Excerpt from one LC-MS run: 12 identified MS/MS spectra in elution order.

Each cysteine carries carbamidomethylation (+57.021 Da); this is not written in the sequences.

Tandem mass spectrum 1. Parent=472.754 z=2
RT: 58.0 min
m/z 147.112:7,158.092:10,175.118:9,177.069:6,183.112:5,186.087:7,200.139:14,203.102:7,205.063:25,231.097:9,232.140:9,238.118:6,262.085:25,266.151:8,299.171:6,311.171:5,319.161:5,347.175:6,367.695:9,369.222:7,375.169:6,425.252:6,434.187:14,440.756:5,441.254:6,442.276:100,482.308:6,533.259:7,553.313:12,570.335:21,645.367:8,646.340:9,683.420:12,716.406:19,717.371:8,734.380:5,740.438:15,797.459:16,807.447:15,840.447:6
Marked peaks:
y1-NH3	158.092
y1	175.118
a2	177.069
b2	205.063
y2	232.140
b3	262.085
internal-GLQ	299.171
b4-CH4SO	311.171
a4	347.175
b4	375.169
y4-NH3	425.252
precursor-CH4SO^2	440.756
precursor-CH4SO^2 iso1	441.254
y4	442.276
y5-NH3	553.313
y5	570.335
y6	683.420
y7	740.438
y8	797.459
Candidates:
1) M[+15.9949]GGLQPLGR [0.99]
Formula: C39H69N13O12S | Calculated monoisotopic mass: 943.4909 Da | Share of listed intensity explained: 62% | Taxon: Bdellovibrio bacteriovorus | Observed mass: 943.493 Da

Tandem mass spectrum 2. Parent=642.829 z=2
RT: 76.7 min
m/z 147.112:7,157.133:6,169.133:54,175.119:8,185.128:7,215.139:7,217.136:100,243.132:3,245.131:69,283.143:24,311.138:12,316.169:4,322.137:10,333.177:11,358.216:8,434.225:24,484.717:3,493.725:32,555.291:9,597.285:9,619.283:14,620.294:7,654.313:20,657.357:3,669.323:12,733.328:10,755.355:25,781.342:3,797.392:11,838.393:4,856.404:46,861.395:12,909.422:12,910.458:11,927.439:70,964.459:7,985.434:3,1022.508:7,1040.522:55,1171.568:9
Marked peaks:
y1	147.112
internal-IA-CO	157.133
internal-IA	185.128
a2	217.136
b2	245.131
internal-MIA	316.169
internal-TGY	322.137
y3	333.177
b3	358.216
y4	434.225
y5	597.285
y6	654.313
y7	755.355
y8-H2O	838.393
y8	856.404
y9-H2O	909.422
y9	927.439
y10-H2O	1022.508
y10	1040.522
y11	1171.568
Candidates:
1) IMIATTGYTGEK [0.99]
Formula: C56H93N13O19S | Calculated monoisotopic mass: 1283.6431 Da | Share of listed intensity explained: 67% | Taxon: Bdellovibrio bacteriovorus | Observed mass: 1283.643 Da

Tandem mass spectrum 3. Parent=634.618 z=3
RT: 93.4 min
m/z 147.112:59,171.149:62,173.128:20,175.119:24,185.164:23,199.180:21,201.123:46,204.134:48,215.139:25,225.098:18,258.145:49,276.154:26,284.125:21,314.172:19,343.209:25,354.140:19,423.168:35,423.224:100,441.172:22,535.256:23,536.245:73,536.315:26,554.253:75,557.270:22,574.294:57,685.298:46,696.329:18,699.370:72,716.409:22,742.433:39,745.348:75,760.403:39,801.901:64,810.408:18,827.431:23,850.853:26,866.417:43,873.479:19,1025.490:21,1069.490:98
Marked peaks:
y1	147.112
internal-SI-CO	173.128
internal-SI	201.123
internal-HS	225.098
y2-H2O	258.145
y2	276.154
b3	354.140
b4-H2O	423.168
y3	423.224
b4	441.172
b5-H2O	536.245
y4	536.315
b5	554.253
b6	685.298
y5	699.370
y6-NH3	810.408
y6	827.431
y8-CH4SO	1025.490
Candidates:
1) TDHSIMQDM[+15.9949]QYIFEK [0.95]
Formula: C82H124N20O28S2 | Calculated monoisotopic mass: 1900.8335 Da | Share of listed intensity explained: 48% | Taxon: Bdellovibrio bacteriovorus | Observed mass: 1900.832 Da

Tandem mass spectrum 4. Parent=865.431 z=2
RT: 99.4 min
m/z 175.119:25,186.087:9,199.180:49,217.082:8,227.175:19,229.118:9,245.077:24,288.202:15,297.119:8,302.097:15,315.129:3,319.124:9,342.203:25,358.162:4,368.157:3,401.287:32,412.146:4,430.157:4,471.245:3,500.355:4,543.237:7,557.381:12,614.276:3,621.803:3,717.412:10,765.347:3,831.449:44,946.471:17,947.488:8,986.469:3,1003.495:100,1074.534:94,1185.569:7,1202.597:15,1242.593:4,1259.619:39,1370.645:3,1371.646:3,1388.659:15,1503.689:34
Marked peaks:
y1	175.119
internal-GQ	186.087
a2	199.180
internal-DE-CO	217.082
b2	227.175
internal-LD	229.118
internal-DE	245.077
y2	288.202
internal-EGQ-H2O	297.119
internal-DEG	302.097
internal-EGQ	315.129
b3	342.203
internal-LDE	358.162
y3	401.287
internal-DEGQ	430.157
b4	471.245
y4	500.355
y5	557.381
y12-NH3^2	621.803
y6	717.412
y7	831.449
y8	946.471
y9-NH3	986.469
y9	1003.495
y10	1074.534
y11-NH3	1185.569
y11	1202.597
y12-NH3	1242.593
y12	1259.619
y13-H2O	1370.645
y13-NH3	1371.646
y13	1388.659
y14	1503.689
Candidates:
1) LLDEGQAGDNCGVLLR [0.99]
Formula: C71H120N22O26S | Calculated monoisotopic mass: 1728.8465 Da | Share of listed intensity explained: 95% | Taxon: Bdellovibrio bacteriovorus | Observed mass: 1728.847 Da

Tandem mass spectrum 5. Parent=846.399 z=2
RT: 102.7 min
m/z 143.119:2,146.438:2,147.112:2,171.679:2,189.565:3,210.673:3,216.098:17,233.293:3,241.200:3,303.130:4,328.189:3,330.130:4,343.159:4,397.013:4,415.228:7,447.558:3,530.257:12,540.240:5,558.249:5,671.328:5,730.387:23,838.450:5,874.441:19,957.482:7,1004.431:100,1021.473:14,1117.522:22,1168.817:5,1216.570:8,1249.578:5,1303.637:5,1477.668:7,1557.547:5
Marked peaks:
internal-DVL	328.189
b3	330.130
b5-H2O	540.240
b5	558.249
b6	671.328
y6	730.387
y8	874.441
y9-CH4SO	957.482
y9	1021.473
y10-NH3	1117.522
y11	1249.578
Candidates:
1) DDVLDLM[+15.9949]GSPTQTQR [0.90]
Formula: C68H114N20O28S | Calculated monoisotopic mass: 1690.7832 Da | Share of listed intensity explained: 35% | Taxon: Bdellovibrio bacteriovorus | Observed mass: 1690.783 Da

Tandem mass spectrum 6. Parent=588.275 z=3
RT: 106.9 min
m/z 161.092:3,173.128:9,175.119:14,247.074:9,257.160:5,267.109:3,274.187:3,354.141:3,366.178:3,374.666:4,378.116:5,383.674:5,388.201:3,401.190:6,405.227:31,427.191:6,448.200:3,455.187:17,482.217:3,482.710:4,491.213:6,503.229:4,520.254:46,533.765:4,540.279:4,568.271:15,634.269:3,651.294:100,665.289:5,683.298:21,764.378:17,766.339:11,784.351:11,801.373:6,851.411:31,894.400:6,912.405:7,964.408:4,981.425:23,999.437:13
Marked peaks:
a2	161.092
y1	175.119
internal-MD	247.074
y2-NH3	257.160
internal-EH	267.109
y2	274.187
internal-SEH	354.141
internal-HID	366.178
internal-MDM	378.116
b7-H2O^2	383.674
y3-NH3	388.201
y3	405.227
a4	427.191
b4	455.187
b9-H2O^2	491.213
y4-NH3	503.229
y4	520.254
a5	540.279
b5	568.271
y5-NH3	634.269
y5	651.294
b6-H2O	665.289
b6	683.298
y6	764.378
b7-H2O	766.339
b7	784.351
y7	851.411
b8-H2O	894.400
b8	912.405
b9-H2O	981.425
b9	999.437
Candidates:
1) TSEHIDTQSIMDMVR [0.99]
Formula: C71H119N21O27S2 | Calculated monoisotopic mass: 1761.8026 Da | Share of listed intensity explained: 91% | Observed mass: 1761.803 Da

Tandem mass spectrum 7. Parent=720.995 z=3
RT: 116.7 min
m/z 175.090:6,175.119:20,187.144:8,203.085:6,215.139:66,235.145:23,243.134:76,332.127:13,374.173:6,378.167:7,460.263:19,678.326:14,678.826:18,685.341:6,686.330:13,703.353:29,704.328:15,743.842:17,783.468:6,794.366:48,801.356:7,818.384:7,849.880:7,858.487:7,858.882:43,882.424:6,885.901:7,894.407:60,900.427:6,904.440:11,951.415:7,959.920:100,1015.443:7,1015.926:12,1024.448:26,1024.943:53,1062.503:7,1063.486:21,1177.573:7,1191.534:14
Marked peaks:
internal-MA-CO	175.090
y1	175.119
internal-MA	203.085
a2	215.139
b2	243.134
internal-EMA	332.127
b3	374.173
internal-YVD	378.167
y3	460.263
y10^2	678.326
y10^2 iso1	678.826
y5-H2O	685.341
y5-NH3	686.330
y5	703.353
y11^2	743.842
y12^2	794.366
y6-NH3	801.356
y6	818.384
y13-H2O^2	849.880
y13^2	858.882
y14-NH3^2	885.901
y14^2	894.407
y7-NH3	900.427
y15-NH3^2	951.415
y15^2	959.920
y16-H2O^2	1015.443
y16-NH3^2	1015.926
y16^2	1024.448
y16^2 iso1	1024.943
y8-H2O	1062.503
y8-NH3	1063.486
y9-NH3	1191.534
Candidates:
1) IEMAETMFQYVDQDRER [0.99]
Formula: C91H141N25O32S2 | Calculated monoisotopic mass: 2159.9616 Da | Share of listed intensity explained: 90% | Taxon: Bdellovibrio bacteriovorus | Observed mass: 2159.963 Da

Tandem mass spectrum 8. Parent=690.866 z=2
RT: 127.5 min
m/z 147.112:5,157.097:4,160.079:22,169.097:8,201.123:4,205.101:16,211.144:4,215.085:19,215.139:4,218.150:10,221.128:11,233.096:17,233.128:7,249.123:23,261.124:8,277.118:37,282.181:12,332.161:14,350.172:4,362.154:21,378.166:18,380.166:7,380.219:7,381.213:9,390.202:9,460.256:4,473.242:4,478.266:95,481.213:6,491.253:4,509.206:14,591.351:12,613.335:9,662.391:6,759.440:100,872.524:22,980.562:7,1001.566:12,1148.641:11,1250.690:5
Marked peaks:
y1	147.112
internal-PA	169.097
y2-NH3	201.123
a2	205.101
internal-LP	211.144
b2-H2O	215.085
y2	218.150
internal-TF-CO	221.128
b2	233.096
internal-PY-CO	233.128
internal-TF	249.123
internal-PY	261.124
internal-FE	277.118
internal-LPA	282.181
internal-PYA	332.161
b3-H2O	362.154
internal-TFE	378.166
b3	380.166
y7^2	380.219
y3	381.213
internal-FEL	390.202
y4-H2O	460.256
y4	478.266
a4	481.213
internal-TFEL	491.253
b4	509.206
y5	591.351
internal-PALPYA	613.335
y6	662.391
y7	759.440
y8	872.524
y9	1001.566
y10	1148.641
Candidates:
1) MTFELPALPYAK [0.99]
Formula: C66H101N13O17S | Calculated monoisotopic mass: 1379.7159 Da | Share of listed intensity explained: 92% | Taxon: Bdellovibrio bacteriovorus | Observed mass: 1379.717 Da

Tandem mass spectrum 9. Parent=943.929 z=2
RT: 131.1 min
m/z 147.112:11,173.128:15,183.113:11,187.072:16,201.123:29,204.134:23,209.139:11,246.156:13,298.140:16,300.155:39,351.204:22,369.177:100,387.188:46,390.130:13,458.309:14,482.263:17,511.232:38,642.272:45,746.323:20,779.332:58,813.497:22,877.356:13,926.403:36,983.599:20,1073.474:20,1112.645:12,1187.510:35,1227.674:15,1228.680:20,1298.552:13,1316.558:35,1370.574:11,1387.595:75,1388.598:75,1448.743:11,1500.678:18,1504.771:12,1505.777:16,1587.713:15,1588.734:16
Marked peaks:
y1	147.112
internal-LS-CO	173.128
internal-LS-H2O	183.113
b2	187.072
internal-LS	201.123
y2	204.134
b3	300.155
y3	351.204
b4-H2O	369.177
b4	387.188
b5-H2O	482.263
y4	511.232
y5	642.272
y6	779.332
y7	926.403
y8	1073.474
y9	1187.510
y10-H2O	1298.552
y10	1316.558
y11-NH3	1370.574
y11	1387.595
y11 iso1	1388.598
y12	1500.678
y13	1587.713
Candidates:
1) ADLSIAENFFHMCFGK [0.99]
Formula: C85H123N21O24S2 | Calculated monoisotopic mass: 1885.8491 Da | Share of listed intensity explained: 77% | Observed mass: 1885.843 Da
Another precursor seems to contribute: FSFGGYDEGIQNILVAR, 2+, precursor 943.48. Ions: y2 246.156, y4 458.309, y7 813.497, y9 983.599, y10 1112.645, y11 1227.674, y14 1504.771

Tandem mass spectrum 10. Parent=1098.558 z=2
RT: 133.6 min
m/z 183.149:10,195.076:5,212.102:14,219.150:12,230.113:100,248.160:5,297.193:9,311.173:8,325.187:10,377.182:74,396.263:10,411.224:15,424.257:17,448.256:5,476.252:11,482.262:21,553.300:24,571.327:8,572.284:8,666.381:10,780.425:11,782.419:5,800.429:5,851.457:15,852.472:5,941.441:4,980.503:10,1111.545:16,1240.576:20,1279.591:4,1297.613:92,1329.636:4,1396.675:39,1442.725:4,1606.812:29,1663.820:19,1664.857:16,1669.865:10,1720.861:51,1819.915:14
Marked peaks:
b2-H2O	212.102
b2	230.113
y2	248.160
internal-VGGP	311.173
internal-GGPI	325.187
b3	377.182
y3	411.224
a4	448.256
b4	476.252
y4	482.262
y5	553.300
b6-H2O	572.284
y6	666.381
y7	780.425
b8-H2O	782.419
b8	800.429
y8	851.457
y9	980.503
y10	1111.545
y11	1240.576
y12-H2O	1279.591
y12	1297.613
y13	1396.675
y15	1606.812
y16	1663.820
y17	1720.861
y18	1819.915
Candidates:
1) TQFVGGPIVGEMEANLAAYTK [0.99]
Formula: C98H154N24O31S | Calculated monoisotopic mass: 2195.0933 Da | Share of listed intensity explained: 85% | Taxon: Bdellovibrio bacteriovorus | Observed mass: 2195.101 Da

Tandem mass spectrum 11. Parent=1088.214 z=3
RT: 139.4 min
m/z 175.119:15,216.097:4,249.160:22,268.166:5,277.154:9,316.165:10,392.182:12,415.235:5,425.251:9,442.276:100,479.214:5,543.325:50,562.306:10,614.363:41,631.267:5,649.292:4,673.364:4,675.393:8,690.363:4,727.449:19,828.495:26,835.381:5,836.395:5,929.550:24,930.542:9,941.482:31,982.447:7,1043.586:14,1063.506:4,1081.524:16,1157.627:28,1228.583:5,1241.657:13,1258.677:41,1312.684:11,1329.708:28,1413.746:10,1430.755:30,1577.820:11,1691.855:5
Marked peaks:
y1	175.119
internal-TN	216.097
a2	249.160
internal-PGI	268.166
b2	277.154
internal-PAF	316.165
b3	392.182
internal-PAFV	415.235
y4-NH3	425.251
y4	442.276
b4	479.214
y5	543.325
internal-PAFVF	562.306
y6	614.363
b6-H2O	649.292
y7	727.449
y8	828.495
b8	835.381
y9	929.550
b9	982.447
y10	1043.586
b10-H2O	1063.506
b10	1081.524
y11	1157.627
b11	1228.583
y12-NH3	1241.657
y12	1258.677
y13-NH3	1312.684
y13	1329.708
y14-NH3	1413.746
y14	1430.755
y15	1577.820
y16	1691.855
Candidates:
1) YLDSTSPAFVFITENFTATNNTTLATPGIR [0.99]
Formula: C147H224N36O48 | Calculated monoisotopic mass: 3261.6194 Da | Share of listed intensity explained: 90% | Taxon: Bdellovibrio bacteriovorus | Observed mass: 3261.620 Da

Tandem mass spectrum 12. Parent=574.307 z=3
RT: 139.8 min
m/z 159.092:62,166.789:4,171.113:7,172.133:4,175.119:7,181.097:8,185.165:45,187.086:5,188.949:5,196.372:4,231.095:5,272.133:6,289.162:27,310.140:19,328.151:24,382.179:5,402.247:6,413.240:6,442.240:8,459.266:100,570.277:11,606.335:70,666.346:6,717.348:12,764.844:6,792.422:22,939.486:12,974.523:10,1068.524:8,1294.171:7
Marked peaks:
Imm-W	159.092
internal-GL	171.113
y1	175.119
a2	185.165
y3-NH3	272.133
y3	289.162
internal-PTE-H2O	310.140
internal-PTE	328.151
y4	402.247
y5-NH3	442.240
y5	459.266
internal-PTEIE	570.277
y6	606.335
internal-PTEIEF	717.348
y7	792.422
y8	939.486
y9	1068.524
Candidates:
1) VIPTEIEFWFGLGGR [0.99]
Formula: C83H121N19O21 | Calculated monoisotopic mass: 1719.8984 Da | Share of listed intensity explained: 86% | Taxon: Bdellovibrio bacteriovorus | Observed mass: 1719.899 Da

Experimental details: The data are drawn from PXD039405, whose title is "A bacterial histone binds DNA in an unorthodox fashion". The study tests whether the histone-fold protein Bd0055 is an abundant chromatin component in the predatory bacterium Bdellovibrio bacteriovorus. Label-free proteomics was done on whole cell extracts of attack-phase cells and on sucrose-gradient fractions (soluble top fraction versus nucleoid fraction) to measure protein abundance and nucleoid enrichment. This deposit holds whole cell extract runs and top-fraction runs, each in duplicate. Enzymatic digestion was performed using trypsin. Fragment ions were generated by HCD.